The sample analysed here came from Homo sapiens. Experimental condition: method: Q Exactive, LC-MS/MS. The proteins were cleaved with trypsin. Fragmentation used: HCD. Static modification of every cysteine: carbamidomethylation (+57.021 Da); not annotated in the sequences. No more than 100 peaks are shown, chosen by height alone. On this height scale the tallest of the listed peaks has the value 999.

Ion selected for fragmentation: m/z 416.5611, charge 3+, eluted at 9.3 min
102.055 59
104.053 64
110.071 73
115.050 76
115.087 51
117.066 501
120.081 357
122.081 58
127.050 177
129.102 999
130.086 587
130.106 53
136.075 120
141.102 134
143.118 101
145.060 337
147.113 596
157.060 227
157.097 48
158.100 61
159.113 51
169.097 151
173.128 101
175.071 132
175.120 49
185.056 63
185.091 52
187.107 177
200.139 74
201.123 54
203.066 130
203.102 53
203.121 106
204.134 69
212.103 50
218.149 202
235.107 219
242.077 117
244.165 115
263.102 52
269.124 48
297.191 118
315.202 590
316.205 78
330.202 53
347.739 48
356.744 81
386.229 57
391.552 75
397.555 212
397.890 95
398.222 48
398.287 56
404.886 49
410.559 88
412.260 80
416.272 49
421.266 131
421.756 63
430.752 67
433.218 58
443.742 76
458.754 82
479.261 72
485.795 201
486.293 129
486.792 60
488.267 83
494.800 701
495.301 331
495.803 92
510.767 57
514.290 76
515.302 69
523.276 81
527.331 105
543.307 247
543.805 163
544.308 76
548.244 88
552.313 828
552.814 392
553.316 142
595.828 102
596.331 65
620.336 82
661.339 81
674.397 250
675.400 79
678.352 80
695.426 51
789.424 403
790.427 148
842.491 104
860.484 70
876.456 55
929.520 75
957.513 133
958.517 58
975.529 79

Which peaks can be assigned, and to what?
imm(E) = 102.055 | a2 = 117.066 | imm(F) = 120.081 | b2-H2O = 127.050 | y1-H2O = 129.102 | y1-NH3 = 130.086 | y1-H2O 13C = 130.106 | PA-CO internal = 141.102 | b2 = 145.060 | y1 = 147.113 | PA internal = 169.097 | SD-CO internal = 175.071 | SD-H2O internal = 185.056 | y2-H2O = 200.139 | y2-NH3 = 201.123 | SD internal = 203.066 | y2 = 218.149 | DF-CO internal = 235.107 | b3-H2O = 242.077 | DF internal = 263.102 | y3-H2O = 297.191 | y3 = 315.202 | y3 13C = 316.205 | y8 3+ = 330.202 | y6 2+ = 356.744 | y10 3+ = 397.555 | y10 3+ 13C = 397.890 | y10 3+ 13C2 = 398.222 | RLK internal = 398.287 | prec-H2O 3+ = 410.559 | y7-H2O 2+ = 412.260 | y7 2+ = 421.266 | FER internal = 433.218 | y8-H2O 2+ = 485.795 | y8-H2O 2+ 13C = 486.293 | y8-H2O 2+ 13C2 = 486.792 | y8 2+ = 494.800 | y8 2+ 13C = 495.301 | y8 2+ 13C2 = 495.803 | ERLK internal = 527.331 | y9-H2O 2+ = 543.307 | y9-H2O 2+ 13C = 543.805 | y9-H2O 2+ 13C2 = 544.308 | DFER internal = 548.244 | y9 2+ = 552.313 | y9 2+ 13C = 552.814 | y9 2+ 13C2 = 553.316 | y10 2+ = 595.828 | y10 2+ 13C = 596.331

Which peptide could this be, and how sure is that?
GSDFERLKPAK (prob. 99%)